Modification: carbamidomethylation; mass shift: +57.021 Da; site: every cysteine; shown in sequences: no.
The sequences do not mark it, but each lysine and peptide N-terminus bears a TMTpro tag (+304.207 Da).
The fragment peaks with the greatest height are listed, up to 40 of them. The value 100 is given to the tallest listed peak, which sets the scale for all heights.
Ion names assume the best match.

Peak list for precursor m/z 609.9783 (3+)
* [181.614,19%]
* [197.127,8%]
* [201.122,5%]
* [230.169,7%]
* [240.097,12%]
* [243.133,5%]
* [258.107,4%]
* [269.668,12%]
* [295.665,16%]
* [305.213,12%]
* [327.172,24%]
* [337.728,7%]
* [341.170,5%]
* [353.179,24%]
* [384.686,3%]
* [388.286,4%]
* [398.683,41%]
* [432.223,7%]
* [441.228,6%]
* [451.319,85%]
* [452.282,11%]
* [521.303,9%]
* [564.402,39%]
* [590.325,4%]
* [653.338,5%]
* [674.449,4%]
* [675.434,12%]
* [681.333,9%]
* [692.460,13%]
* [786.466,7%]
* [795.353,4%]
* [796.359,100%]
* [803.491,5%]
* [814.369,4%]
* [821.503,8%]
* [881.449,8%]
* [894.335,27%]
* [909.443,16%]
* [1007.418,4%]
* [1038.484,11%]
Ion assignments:
* 451.319 = y1 +K
* 564.402 = y2 +L
* 692.460 = y3 +Q
* 821.503 = y4 +E
* 452.282 = b1 +F
* 894.335 = b4 +S[+79.9663]CD
* 1007.418 = b5 +I
* 674.449 = y3-H2O
* 675.434 = y3-NH3
* 803.491 = y4-H2O
* 521.303 = b2-H3PO4
* 681.333 = b3-H3PO4
* 796.359 = b4-H3PO4
* 909.443 = b5-H3PO4
* 1038.484 = b6-H3PO4
* 240.097 = EQ-H2O internal
* 243.133 = IE internal
* 258.107 = EQ internal
* 305.213 = whole tag
Suggested sequence: FS[+79.9663]CDIEQLK (confidence 0.99)
Molecular formula: C65[13C]14H129N14[15N]4O26PS | Calculated monoisotopic mass: 1826.9135 Da | Explained intensity: 63% | Backbone bonds with an ion: 6 of 8 | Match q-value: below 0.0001 | Source protein: SPATS2-like protein (SPATS2L, Q9NUQ6) | Protein positions: 337-345 | Species: Homo sapiens

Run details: The specimen is from Homo sapiens. Sample details: strain: RPE1; material: cells; tmt mix: wild type and Cdh1 mutant, barasertib and untreated. Proteolytic enzyme: trypsin. Acquired on Orbitrap Eclipse with HCD.